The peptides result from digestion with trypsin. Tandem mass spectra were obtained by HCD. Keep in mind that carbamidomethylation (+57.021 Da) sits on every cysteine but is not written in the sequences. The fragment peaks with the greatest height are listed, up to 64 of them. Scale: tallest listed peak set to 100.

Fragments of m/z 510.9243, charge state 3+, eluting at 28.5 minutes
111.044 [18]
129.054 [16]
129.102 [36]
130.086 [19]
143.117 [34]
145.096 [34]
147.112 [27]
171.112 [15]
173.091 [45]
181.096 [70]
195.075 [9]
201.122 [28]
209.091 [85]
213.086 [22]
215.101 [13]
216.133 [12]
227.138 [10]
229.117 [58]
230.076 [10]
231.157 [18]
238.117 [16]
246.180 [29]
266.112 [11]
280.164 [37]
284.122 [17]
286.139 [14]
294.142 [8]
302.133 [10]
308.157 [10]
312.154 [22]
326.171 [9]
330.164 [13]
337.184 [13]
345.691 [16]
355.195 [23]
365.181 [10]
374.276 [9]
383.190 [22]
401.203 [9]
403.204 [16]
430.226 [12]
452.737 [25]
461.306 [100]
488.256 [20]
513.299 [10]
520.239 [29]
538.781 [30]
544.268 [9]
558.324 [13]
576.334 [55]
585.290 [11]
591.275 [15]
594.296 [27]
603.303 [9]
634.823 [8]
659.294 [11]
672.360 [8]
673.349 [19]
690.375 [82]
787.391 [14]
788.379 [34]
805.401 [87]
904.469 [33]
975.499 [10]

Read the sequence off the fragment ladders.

Precursor m/z 510.9243, charge 3+, neutral mass 1529.751 Da.

Stepping through the y ions from the C-terminus, beginning from water plus a proton (19.018):
y1 147.112: +128.094 = K
y2 246.180: +99.068 = V
y3 374.276: +128.096 = K
y4 461.306: +87.030 = S
y5 576.334: +115.028 = a gap consistent with D
y6 690.375: +114.041 = N
y7 805.401: +115.026 = D
y8 904.469: +99.068 = V
y9 975.499: +71.030 = A
Remaining mass between the last y ion and MH+: 555.26 = a gap, left open

Putting the steps together: [555.26 Da]AVDN[115.028 Da]SKVK. This is not a full sequence.

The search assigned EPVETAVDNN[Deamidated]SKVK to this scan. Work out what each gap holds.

EPVET weighs 555.254, for the gap of 555.26.
N[Deamidated] weighs 115.027, for the gap of 115.028.
The peptide's calculated mass is 1529.757 Da.

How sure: confident
Marked peaks: 147.112 [y1], 246.180 [y2], 374.276 [y3], 461.306 [y4], 231.157 [y4 2+], 576.334 [y5], 690.375 [y6], 345.691 [y6 2+], 805.401 [y7], 403.204 [y7 2+], 904.469 [y8], 452.737 [y8 2+], 975.499 [y9], 488.256 [y9 2+], 538.781 [y10 2+], 603.303 [y11 2+], 326.171 [b3], 129.102 [y1-H2O], 130.086 [y1-NH3], 558.324 [y5-H2O], 672.360 [y6-H2O], 673.349 [y6-NH3], 787.391 [y7-H2O], 788.379 [y7-NH3], 594.296 [y11-H2O 2+], 209.091 [b2-H2O], 308.157 [b3-H2O], 143.117 [internal-AV-CO], 145.096 [internal-TA-CO], 171.112 [internal-AV], 173.091 [internal-TA], 201.122 [internal-VE-CO], 215.101 [internal-VD], 216.133 [internal-SK], 229.117 [internal-VE], 230.076 [internal-DN], 284.122 [internal-ETA-H2O], 286.139 [internal-AVD], 302.133 [internal-ETA], 312.154 [internal-VET-H2O], 330.164 [internal-VET], 401.203 [internal-VETA], 430.226 [internal-N[Deamidated]SKV]